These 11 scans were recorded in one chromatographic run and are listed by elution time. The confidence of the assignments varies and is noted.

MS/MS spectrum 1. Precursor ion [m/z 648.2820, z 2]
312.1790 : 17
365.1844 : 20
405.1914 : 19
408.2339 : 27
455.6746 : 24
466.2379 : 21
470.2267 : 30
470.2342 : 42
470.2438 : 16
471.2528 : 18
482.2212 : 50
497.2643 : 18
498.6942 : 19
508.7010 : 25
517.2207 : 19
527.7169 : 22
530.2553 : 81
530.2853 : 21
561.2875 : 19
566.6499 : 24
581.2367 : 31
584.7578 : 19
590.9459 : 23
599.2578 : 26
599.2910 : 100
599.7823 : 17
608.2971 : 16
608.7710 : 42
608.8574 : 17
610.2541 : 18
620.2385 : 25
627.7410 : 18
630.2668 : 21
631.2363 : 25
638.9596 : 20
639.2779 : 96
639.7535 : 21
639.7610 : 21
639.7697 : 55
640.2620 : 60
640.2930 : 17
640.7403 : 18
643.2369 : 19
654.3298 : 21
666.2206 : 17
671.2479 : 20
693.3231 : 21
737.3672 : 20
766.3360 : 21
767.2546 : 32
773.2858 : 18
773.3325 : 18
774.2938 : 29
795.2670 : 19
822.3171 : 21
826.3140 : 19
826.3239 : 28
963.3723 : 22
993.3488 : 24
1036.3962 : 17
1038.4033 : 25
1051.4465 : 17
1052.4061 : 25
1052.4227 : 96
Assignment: SRPEPSY(ph)HSR
Probability: 55%
Also possible: SRPEPSYHS(ph)R (25%); SRPEPS(ph)YHSR (5%)
The site of the modification is ambiguous.
Ion assignments (top candidate):
* 470.23 = b4
* 508.70 = b8-18^2+
* 599.29 = p-98^2+
* 639.28 = p-18^2+
* 639.77 = p-17^2+
* 654.33 = b6
* 826.32 = y6
* 1052.42 = y8

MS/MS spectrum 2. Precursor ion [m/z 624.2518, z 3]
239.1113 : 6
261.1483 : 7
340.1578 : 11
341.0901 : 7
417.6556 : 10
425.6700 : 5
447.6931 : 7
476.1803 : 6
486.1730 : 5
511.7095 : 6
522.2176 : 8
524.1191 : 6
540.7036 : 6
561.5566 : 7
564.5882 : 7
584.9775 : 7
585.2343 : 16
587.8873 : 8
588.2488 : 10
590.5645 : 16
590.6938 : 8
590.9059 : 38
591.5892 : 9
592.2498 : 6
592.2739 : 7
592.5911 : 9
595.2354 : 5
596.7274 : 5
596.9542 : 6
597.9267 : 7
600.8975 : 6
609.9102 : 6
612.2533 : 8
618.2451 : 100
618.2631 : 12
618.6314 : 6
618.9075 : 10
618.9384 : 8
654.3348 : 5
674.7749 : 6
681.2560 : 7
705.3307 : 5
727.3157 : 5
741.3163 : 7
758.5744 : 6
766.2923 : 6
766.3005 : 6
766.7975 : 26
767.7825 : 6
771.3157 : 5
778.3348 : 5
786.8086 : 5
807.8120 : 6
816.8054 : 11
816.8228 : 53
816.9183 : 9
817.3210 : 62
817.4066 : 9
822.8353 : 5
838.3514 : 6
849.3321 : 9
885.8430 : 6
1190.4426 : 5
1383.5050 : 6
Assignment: THTGERPY(ph)PC(cam)AEC(cam)GR
Probability: 90%
Ion assignments:
* 239.11 = b2
* 340.16 = b3
* 511.71 = b8^2+
* 590.56 = y14^3+
* 591.59 = p-98^3+
* 592.25 = y5
* 618.25 = p-18^3+
* 766.29 = y12^2+
* 807.81 = y13-18^2+
* 816.82 = y13^2+
* 817.32 = y13^2+ M+1
* 849.33 = y7

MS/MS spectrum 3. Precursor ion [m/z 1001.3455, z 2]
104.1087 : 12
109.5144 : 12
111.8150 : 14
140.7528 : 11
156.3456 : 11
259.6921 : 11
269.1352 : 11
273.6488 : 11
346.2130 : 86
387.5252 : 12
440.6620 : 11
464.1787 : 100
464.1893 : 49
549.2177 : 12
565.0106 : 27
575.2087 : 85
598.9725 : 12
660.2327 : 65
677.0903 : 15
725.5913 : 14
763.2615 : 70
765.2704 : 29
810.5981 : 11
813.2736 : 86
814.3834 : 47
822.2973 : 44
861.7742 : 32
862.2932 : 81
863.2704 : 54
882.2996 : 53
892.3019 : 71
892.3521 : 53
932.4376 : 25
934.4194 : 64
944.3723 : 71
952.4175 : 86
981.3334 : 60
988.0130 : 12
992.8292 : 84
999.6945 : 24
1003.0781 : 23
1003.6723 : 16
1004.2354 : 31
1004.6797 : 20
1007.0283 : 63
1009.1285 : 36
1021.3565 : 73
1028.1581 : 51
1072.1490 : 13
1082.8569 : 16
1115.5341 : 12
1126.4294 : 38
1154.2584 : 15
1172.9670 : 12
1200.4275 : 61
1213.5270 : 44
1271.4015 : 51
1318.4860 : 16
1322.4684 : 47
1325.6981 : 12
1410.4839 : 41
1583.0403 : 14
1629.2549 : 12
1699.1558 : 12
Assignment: FNDSEGDDTEETEDY(ph)R
Probability: 90%
Ion assignments:
* 464.18 = b4
* 575.21 = b5-18
* 763.26 = y5
* 765.27 = b7
* 813.27 = y13^2+
* 861.77 = y14-18^2+
* 862.29 = b8-18
* 863.27 = b8-17
* 892.30 = y6
* 981.33 = b9
* 992.83 = p-17^2+
* 1021.36 = y7
* 1322.47 = b12-18

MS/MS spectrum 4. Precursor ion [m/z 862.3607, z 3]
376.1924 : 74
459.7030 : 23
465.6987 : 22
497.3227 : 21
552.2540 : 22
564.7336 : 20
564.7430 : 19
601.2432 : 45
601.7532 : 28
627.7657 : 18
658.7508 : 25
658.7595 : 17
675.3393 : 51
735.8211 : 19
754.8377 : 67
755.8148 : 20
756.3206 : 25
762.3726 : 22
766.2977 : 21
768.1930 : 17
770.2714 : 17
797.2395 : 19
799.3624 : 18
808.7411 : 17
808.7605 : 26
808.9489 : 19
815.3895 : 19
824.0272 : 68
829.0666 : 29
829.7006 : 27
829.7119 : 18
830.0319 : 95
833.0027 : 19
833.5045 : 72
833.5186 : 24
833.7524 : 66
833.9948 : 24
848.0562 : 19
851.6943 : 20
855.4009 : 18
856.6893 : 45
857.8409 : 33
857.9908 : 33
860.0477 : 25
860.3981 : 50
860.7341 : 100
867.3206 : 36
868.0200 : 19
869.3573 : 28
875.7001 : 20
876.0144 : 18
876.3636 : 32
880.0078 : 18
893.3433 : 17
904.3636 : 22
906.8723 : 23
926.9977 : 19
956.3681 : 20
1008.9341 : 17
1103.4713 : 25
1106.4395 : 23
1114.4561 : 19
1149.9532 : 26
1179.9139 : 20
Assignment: HALQNSDC(cam)TELDSGS(ph)QSGELSNR
Probability: 35%
Also possible: HALQNS(ph)DC(cam)TELDSGSQSGELSNR (30%); HALQNSDC(cam)TELDS(ph)GSQSGELSNR (20%); something else (15%)
The site of the modification is ambiguous.
Ion assignments (top candidate):
* 376.19 = y3
* 552.25 = y11-98^2+
* 601.24 = y11^2+
* 658.76 = y12^2+
* 675.34 = y6
* 755.81 = b14-18^2+
* 756.32 = b14-18^2+ M+1
* 762.37 = y7
* 829.70 = p-98^3+
* 906.87 = b17-98^2+
* 1114.46 = y10

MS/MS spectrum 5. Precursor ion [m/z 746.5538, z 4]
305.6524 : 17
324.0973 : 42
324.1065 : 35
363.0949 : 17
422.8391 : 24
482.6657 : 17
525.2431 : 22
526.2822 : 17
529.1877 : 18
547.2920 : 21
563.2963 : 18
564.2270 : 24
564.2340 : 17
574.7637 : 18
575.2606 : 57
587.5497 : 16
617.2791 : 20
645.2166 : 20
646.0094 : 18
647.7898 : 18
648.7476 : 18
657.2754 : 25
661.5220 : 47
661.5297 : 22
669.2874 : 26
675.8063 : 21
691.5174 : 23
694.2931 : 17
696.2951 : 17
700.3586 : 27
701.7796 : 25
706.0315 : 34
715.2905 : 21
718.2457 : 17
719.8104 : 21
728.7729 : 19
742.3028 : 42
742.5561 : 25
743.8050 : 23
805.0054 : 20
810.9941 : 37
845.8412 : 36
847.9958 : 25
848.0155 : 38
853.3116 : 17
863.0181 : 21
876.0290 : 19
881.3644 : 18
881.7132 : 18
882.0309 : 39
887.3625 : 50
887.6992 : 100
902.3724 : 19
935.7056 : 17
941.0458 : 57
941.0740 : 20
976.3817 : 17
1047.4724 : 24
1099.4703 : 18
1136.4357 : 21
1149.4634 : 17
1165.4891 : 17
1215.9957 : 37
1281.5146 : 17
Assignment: YC(cam)TETSGVHGDSPY(ph)GSGTMDTHSLESK
Probability: 40%
Also possible: YC(cam)TETSGVHGDS(ph)PYGSGTMDTHSLESK (10%); something else (50%)
The site of the modification is ambiguous.
Ion assignments (top candidate):
* 324.10 = b2
* 563.30 = y5
* 574.76 = y10^2+
* 700.36 = y6
* 887.36 = y25^3+
* 887.70 = y25^3+ M+1
* 1047.47 = y9

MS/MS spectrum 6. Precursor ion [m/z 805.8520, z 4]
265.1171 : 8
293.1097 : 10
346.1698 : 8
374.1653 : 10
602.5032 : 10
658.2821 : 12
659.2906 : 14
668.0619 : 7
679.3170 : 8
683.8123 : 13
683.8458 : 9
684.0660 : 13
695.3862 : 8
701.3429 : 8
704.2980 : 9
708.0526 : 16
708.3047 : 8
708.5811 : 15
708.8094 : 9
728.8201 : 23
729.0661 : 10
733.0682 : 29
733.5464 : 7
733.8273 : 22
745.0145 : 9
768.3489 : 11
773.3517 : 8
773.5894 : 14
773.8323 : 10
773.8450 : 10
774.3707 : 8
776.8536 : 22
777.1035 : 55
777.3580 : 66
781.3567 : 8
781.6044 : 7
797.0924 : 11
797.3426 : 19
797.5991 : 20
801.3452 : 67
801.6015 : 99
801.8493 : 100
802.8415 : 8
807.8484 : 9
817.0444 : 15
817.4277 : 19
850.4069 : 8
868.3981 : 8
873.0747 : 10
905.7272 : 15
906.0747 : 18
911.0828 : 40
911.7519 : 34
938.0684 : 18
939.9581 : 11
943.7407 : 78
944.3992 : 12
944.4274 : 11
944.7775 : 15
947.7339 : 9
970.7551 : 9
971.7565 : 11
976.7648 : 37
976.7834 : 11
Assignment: EY(ph)VNSTSEESHDEDEIRPVQQQDLHR
Probability: 35%
Also possible: EYVNS(ph)TSEESHDEDEIRPVQQQDLHR (10%); EYVNSTS(ph)EESHDEDEIRPVQQQDLHR (5%); EYVNSTSEES(ph)HDEDEIRPVQQQDLHR (5%); something else (45%)
The site of the modification is ambiguous.
Ion assignments (top candidate):
* 695.39 = y11^2+
* 701.34 = y17^3+
* 773.59 = y25^4+
* 773.85 = y25^4+ M+1
* 781.36 = p-98^4+
* 781.60 = p-98^4+ M+1
* 801.35 = p-18^4+
* 801.60 = p-17^4+
* 801.85 = p-17^4+ M+1
* 817.43 = y13^2+

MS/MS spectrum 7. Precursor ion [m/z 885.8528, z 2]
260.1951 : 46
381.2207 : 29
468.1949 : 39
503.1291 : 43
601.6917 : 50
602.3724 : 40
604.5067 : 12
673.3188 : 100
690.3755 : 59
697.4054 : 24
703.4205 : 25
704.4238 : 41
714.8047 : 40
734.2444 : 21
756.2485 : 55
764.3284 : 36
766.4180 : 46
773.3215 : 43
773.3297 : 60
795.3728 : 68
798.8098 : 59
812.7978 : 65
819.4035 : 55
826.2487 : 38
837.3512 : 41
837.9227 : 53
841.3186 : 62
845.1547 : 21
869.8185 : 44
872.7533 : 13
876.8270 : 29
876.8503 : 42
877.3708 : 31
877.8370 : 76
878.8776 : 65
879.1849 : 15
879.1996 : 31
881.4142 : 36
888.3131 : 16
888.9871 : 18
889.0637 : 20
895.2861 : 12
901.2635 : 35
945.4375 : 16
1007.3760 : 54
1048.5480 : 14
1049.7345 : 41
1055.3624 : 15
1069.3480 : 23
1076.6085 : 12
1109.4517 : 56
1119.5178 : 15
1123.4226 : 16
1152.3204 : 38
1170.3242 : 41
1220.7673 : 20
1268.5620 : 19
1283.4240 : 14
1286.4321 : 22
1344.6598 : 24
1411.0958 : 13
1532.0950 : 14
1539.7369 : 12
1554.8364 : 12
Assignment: VY(ph)C(cam)GHEY(ph)TINNLK
Probability: 99%
Ion assignments:
* 260.20 = y2
* 503.13 = b3
* 714.80 = y11^2+
* 756.25 = b11^2+
* 812.80 = b12^2+
* 826.25 = b6
* 876.85 = p-18^2+
* 945.44 = y7
* 1152.32 = b8-18
* 1170.32 = b8
* 1268.56 = y10
* 1283.42 = b9

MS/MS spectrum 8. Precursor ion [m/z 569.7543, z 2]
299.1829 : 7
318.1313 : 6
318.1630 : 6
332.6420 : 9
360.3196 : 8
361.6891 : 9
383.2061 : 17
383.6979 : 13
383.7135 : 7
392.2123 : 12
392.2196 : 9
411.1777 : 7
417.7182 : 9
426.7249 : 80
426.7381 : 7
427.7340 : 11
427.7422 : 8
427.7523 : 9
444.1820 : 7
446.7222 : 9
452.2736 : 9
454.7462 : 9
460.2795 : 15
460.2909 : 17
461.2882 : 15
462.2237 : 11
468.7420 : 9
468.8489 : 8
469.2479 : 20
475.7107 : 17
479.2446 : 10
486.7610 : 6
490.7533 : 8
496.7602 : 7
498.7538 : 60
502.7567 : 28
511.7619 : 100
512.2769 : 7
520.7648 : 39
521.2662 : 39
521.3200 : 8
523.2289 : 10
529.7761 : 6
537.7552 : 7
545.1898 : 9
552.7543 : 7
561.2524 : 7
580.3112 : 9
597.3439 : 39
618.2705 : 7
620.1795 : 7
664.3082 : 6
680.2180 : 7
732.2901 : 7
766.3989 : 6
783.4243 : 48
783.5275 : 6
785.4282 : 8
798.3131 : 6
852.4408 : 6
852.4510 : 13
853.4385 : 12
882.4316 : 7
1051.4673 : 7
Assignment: STS(ph)WHTALR
Probability: 95%
Ion assignments:
* 299.18 = y5^2+
* 383.21 = y6-18^2+
* 383.70 = y6-17^2+
* 392.22 = y6^2+
* 426.72 = y7-98^2+
* 444.18 = b4-98
* 460.29 = y4
* 475.71 = y7^2+
* 520.76 = p-98^2+
* 521.27 = p-98^2+ M+1
* 561.25 = p-17^2+
* 580.31 = y5-17
* 597.34 = y5
* 766.40 = y6-17
* 783.42 = y6
* 852.45 = y7-98
* 1051.47 = y8

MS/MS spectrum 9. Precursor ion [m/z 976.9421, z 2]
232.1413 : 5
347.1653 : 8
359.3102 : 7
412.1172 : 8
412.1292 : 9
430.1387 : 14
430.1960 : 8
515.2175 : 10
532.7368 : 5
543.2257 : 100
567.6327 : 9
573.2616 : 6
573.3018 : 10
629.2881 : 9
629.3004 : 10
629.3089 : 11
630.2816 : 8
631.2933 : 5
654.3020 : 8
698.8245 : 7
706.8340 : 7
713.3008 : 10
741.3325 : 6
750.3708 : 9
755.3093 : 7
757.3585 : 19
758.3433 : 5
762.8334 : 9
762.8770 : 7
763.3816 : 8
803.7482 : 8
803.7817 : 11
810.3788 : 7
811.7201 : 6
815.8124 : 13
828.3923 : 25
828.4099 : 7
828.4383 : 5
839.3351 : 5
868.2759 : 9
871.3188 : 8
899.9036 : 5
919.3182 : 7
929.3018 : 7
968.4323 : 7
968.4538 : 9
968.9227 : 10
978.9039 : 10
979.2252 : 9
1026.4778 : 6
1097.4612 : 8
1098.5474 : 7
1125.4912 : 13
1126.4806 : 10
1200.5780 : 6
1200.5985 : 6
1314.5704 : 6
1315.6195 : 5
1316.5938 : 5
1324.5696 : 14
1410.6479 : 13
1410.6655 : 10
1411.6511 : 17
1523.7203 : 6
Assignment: VSY(ph)IPDEQIAQGPENGR
Probability: 90%
Ion assignments:
* 232.14 = y2
* 412.13 = b3-18
* 430.14 = b3
* 543.23 = b4
* 629.30 = y6
* 755.31 = b6
* 757.36 = y7
* 810.38 = y8-18
* 828.39 = y8
* 968.43 = p-17^2+
* 1125.49 = b9
* 1324.57 = b11
* 1410.67 = y13
* 1523.72 = y14

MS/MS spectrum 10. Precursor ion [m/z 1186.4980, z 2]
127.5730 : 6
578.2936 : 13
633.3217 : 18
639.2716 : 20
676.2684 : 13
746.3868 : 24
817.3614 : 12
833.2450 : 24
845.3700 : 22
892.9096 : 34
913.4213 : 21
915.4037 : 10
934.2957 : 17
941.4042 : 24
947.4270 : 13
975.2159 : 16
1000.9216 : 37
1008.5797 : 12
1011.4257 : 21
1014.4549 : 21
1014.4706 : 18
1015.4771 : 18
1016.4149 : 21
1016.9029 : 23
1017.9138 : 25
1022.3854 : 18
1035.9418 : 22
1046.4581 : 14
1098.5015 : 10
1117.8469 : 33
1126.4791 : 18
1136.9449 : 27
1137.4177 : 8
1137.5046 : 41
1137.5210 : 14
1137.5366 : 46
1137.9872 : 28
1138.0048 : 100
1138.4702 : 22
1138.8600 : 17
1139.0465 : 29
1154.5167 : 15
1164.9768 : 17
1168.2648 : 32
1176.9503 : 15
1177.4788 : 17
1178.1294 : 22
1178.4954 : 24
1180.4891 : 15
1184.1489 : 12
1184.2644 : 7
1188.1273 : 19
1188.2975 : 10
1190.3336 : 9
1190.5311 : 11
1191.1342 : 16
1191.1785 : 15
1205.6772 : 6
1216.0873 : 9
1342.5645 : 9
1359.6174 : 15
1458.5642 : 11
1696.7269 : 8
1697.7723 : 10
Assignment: TPAAPAS(ph)PAAVPSEGS(ph)GGSTTGWR
Probability: 15%
Also possible: TPAAPAS(ph)PAAVPSEGSGGS(ph)TTGWR (15%); T(ph)PAAPASPAAVPSEGSGGS(ph)TTGWR (10%); T(ph)PAAPASPAAVPSEGS(ph)GGSTTGWR (10%); something else (50%)
The site of the modification is ambiguous.
Ion assignments (top candidate):
* 578.29 = b7-98
* 676.27 = b7
* 746.39 = b9-98
* 915.40 = b10
* 947.43 = y10-98
* 1014.47 = b11
* 1015.48 = b11 M+1
* 1016.41 = y20^2+
* 1137.52 = p-98^2+
* 1177.48 = p-18^2+
* 1359.62 = y14-98
* 1696.73 = y17

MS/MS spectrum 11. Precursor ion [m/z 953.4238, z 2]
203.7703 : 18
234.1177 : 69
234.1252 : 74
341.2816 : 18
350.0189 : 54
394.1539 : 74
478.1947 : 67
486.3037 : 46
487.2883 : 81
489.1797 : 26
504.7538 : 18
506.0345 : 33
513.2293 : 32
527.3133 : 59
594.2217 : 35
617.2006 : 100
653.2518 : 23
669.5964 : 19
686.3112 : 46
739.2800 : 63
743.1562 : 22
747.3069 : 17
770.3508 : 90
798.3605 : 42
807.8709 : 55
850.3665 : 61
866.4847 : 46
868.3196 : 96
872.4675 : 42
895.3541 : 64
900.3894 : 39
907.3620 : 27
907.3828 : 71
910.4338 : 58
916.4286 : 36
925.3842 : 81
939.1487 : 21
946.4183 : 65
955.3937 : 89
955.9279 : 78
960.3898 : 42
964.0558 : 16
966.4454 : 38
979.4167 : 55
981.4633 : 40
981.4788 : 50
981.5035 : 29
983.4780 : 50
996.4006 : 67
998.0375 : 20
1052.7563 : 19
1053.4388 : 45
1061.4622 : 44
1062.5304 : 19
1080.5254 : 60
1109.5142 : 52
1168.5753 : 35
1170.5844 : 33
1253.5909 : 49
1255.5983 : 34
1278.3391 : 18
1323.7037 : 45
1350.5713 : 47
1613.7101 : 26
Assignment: YETEESSVAGLSS(ph)PELK
Probability: 70%
Also possible: YETEESSVAGLS(ph)SPELK (20%)
The site of the modification is ambiguous.
Ion assignments (top candidate):
* 394.15 = b3
* 489.18 = int. ETEE
* 739.28 = b6
* 798.36 = y15-18^2+
* 907.36 = b8-18
* 910.43 = y8
* 925.38 = b8
* 981.46 = y9
* 996.40 = b9
* 1053.44 = b10
* 1062.53 = y10-18
* 1080.53 = y10
* 1613.71 = y15

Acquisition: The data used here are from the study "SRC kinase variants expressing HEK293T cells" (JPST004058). Species: Homo sapiens. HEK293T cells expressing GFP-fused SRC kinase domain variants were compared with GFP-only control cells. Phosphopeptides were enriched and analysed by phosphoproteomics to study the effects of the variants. Sample conditions: strain: HEK293T; material: cell lysate; extract: TiO2 phosphopeptide enrichment. Protein cleavage by trypsin.